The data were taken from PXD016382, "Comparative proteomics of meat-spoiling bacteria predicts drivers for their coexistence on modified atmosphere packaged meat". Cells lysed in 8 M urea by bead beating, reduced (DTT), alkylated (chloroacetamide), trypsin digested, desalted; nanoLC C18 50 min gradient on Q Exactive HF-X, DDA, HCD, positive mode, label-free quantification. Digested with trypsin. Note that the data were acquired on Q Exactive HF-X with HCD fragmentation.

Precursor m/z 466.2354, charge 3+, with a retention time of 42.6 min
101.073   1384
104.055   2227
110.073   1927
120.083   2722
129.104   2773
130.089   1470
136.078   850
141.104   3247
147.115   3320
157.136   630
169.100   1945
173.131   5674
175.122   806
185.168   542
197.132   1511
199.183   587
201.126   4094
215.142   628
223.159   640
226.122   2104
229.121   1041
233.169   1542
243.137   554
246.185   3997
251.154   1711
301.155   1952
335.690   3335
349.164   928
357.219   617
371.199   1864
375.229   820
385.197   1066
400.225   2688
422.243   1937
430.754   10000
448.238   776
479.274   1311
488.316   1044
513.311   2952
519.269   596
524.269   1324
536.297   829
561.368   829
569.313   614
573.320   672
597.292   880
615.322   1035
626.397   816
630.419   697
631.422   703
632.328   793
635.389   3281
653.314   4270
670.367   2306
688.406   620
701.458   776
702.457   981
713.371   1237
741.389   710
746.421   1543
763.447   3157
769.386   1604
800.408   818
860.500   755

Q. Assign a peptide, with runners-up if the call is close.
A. HLTNMSGSFFQK [99%]

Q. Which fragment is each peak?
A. 101.073 = Q immonium; 104.055 = M immonium; 110.073 = H immonium; 120.083 = F immonium; 129.104 = y1-H2O; 130.089 = y1-NH3; 147.115 = y1; 223.159 = a2; 251.154 = b2; 422.243 = y3; 448.238 = b4-H2O; 569.313 = y4; 597.292 = b5; 713.371 = y6; 800.408 = y7

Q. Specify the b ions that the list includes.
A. b2 and b5.